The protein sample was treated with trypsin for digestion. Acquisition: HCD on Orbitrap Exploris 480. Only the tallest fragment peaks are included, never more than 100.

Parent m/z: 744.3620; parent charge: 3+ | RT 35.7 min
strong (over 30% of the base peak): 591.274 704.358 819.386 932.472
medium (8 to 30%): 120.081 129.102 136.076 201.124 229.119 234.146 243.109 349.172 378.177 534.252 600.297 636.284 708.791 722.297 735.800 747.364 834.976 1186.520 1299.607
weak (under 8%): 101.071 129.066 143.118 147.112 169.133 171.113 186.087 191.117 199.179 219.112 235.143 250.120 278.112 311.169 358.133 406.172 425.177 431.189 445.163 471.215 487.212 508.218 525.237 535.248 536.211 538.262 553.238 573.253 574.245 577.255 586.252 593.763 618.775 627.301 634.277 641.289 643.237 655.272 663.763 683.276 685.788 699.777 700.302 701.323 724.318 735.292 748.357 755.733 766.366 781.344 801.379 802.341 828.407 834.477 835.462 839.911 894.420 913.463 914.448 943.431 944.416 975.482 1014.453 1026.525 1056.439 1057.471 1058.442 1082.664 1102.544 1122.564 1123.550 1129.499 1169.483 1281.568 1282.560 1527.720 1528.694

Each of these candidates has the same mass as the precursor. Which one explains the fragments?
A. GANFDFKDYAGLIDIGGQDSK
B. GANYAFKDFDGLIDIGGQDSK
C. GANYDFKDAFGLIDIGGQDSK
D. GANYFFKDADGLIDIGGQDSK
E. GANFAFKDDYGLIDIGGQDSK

D, that is, GANYFFKDADGLIDIGGQDSK. Matching b and y ions: 16 for A, 18 for B, 17 for C, 22 for D and 16 for E.

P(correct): 0.99
Identified fragments: 101.071 [a_2], 120.081 [imm(F)], 129.066 [b_2], 129.102 [y_1-H2O], 136.076 [imm(Y)], 143.118 [internal GL-CO], 147.112 [y_1], 171.113 [internal GL], 186.087 [internal AN], 201.124 [internal ID-CO], 229.119 [internal ID], 234.146 [y_2], 243.109 [b_3], 250.120 [internal NY-CO], 278.112 [internal NY], 349.172 [y_3], 378.177 [a_4], 406.172 [b_4], 534.252 [y_5], 536.211 [b_5-NH3], 553.238 [b_5], 574.245 [y_6-NH3], 591.274 [y_6], 593.763 [b_11^2], 600.297 [y_12-H2O^2], 683.276 [b_6-NH3], 700.302 [b_6], 704.358 [y_7], 801.379 [y_8-H2O], 819.386 [y_8], 828.407 [b_7], 839.911 [y_16^2], 913.463 [y_17^2], 914.448 [y_9-H2O], 932.472 [y_9], 943.431 [b_8], 1129.499 [b_10], 1169.483 [b_11-NH3], 1186.520 [b_11], 1282.560 [b_12-NH3], 1299.607 [b_12], 1527.720 [b_14]